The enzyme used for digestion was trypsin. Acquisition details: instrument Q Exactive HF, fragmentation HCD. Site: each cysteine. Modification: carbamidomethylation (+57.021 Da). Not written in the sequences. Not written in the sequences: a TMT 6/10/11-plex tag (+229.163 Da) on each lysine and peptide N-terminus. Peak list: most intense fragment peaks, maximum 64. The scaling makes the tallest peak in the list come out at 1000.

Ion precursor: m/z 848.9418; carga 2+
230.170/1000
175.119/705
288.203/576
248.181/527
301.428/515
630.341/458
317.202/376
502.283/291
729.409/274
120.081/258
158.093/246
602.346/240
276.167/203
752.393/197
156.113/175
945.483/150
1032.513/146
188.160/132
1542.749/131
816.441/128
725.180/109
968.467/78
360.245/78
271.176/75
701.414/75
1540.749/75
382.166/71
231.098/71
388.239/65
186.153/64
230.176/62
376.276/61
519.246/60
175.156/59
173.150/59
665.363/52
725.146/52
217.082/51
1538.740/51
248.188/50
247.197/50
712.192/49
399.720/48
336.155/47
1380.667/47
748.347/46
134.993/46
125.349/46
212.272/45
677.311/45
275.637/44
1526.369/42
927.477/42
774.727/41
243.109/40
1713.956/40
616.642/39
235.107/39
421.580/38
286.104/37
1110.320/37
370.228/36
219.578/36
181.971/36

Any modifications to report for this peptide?
The answer is no.

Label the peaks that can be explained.
- 120.081: imm. F
- 158.093: y1-NH3
- 175.119: y1
- 217.082: internal SE
- 230.170: cleaved tag
- 231.098: internal TE
- 235.107: internal SF
- 243.109: internal NQ
- 271.176: y2-NH3
- 288.203: y2
- 317.202: b1
- 336.155: internal SFT
- 360.245: a2
- 370.228: b2-H2O
- 388.239: b2
- 502.283: b3
- 602.346: a4
- 630.341: b4
- 665.363: y5
- 701.414: a5
- 729.409: b5
- 752.393: y6
- 816.441: b6
- 927.477: b7-H2O
- 945.483: b7
- 968.467: y8
- 1032.513: b8
- 1380.667: y12

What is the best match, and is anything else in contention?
{"SANQVSESFTELR": "99%"}

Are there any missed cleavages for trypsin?
None.

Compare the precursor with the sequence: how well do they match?
Theoretical m/z = 848.9388, thus error = +3.5 ppm.

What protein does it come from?
Protein hinderin (Kiaa1328, Q6NZK5), residues 228 to 240 (shared; other genes: 1).

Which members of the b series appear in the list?
b1, b2, b3, b4, b5, b6, b7 and b8.